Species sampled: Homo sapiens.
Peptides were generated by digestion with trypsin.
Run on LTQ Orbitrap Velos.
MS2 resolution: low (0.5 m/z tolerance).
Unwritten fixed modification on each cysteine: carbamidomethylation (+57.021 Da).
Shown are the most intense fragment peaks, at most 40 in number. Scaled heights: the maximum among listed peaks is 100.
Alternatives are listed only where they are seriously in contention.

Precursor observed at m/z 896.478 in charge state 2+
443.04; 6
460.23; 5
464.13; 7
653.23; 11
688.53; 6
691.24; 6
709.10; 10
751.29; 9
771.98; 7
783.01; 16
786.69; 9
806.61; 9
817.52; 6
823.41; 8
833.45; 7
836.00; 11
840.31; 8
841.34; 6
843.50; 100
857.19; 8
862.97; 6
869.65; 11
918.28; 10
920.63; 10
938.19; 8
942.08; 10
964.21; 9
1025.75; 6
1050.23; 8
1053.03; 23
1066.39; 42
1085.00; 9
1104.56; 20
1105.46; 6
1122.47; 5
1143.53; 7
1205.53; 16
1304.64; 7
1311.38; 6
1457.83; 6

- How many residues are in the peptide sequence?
  Number of residues: 15.

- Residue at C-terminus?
  R, that is, arginine.

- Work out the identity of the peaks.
  691.24 = y5 | 806.61 = y6 +D | 1104.56 = y9 +GLQ | 1205.53 = y10 +T | 1304.64 = y11 +V | 653.23 = y11(2+) | 783.01 = y13(2+) +FI | 688.53 = b6 | 1457.83 = b13 | 460.23 = a4 | 1105.46 = y9 M+1

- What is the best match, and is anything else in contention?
  LNFIVTGLQDIDKCR - near certain